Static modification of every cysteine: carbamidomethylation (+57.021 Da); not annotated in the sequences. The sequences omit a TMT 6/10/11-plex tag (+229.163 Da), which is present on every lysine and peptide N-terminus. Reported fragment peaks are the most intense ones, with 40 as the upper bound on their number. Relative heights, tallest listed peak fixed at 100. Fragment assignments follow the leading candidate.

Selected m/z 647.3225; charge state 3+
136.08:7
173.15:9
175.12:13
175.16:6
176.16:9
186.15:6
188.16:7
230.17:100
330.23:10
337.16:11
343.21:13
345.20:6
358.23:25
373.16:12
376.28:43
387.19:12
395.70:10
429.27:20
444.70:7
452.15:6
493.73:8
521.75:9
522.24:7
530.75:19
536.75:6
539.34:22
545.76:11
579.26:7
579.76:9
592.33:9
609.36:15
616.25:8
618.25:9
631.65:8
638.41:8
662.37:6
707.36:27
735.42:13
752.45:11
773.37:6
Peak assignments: immonium Y at 136.08, intact tag at 230.17, a_1 at 330.23, b_1 at 358.23, y_1 at 376.28, b_2 at 429.27, y_5-NH3 2+ at 444.70, y_2 at 539.34, b_3 at 592.33, y_3 at 638.41, b_4 at 707.36, y_4-NH3 at 735.42, y_4 at 752.45
Peptide call: QAYDLQSDNVYK plus a calcium ion in place of two protons (+37.947 Da), site not determined
How sure: 0.90
Close rivals: none close
Protein match: Nebulin (Neb, A0A571BF58); Species: Mus musculus

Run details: This one is from Mus musculus. Experimental condition: strain: C57BL/6 background; material: tibialis anterior muscle; health: mixed: healthy and Duchenne muscular dystrophy models; multiplexed genotypes: wild type, mdx, mdx52 (3 mice each); fraction: IEF fraction 29. Digestion of the proteins employed trypsin. Instrument used: Q Exactive. Fragmentation used: HCD.